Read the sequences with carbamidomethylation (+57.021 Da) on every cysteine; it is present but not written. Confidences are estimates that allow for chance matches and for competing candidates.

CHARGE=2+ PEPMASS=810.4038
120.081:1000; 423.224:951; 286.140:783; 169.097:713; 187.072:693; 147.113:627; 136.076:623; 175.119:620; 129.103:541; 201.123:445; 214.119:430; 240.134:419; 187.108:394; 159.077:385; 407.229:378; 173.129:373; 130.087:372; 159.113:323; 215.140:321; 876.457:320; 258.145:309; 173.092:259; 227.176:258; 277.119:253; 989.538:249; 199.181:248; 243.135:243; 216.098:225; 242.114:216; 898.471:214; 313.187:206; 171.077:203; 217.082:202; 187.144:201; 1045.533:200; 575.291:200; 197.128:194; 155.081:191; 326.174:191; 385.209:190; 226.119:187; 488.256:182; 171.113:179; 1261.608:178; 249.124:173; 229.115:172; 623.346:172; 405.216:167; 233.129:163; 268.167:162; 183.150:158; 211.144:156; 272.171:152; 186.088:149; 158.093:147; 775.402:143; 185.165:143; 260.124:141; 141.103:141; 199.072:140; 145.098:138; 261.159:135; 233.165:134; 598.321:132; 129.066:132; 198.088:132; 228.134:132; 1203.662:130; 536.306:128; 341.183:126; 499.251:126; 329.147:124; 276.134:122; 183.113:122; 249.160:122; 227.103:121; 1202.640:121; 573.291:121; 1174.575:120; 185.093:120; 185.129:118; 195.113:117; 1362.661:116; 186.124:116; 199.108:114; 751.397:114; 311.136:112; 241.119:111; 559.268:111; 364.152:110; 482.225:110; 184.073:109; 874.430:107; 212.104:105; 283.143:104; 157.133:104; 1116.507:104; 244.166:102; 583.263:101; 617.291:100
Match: VSATSEFFQSLP[Oxidation]YK, 65%
Neutral mass: 1618.793 Da
Fragment assignments:
120.081 → F immonium
129.103 → y1-H2O
130.087 → y1-NH3
136.076 → Y immonium
147.113 → y1
159.113 → a2
169.097 → b2-H2O
187.108 → b2
240.134 → b3-H2O
242.114 → internal-SAT-H2O
258.145 → b3
260.124 → internal-SAT
341.183 → b4-H2O
364.152 → internal-SEF
405.216 → y3-H2O
423.224 → y3
536.306 → y4
623.346 → y5
751.397 → y6
898.471 → y7
1045.533 → y8
1174.575 → y9
1261.608 → y10
1362.661 → y11

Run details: Species in the dataset: Caenorhabditis elegans and Homo sapiens. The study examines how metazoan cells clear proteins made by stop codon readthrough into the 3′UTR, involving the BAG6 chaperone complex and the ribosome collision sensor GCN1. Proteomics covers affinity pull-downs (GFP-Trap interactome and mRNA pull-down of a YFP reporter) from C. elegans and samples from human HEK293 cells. Digest: trypsin. Precursors were fragmented using HCD; instrument: Q Exactive HF.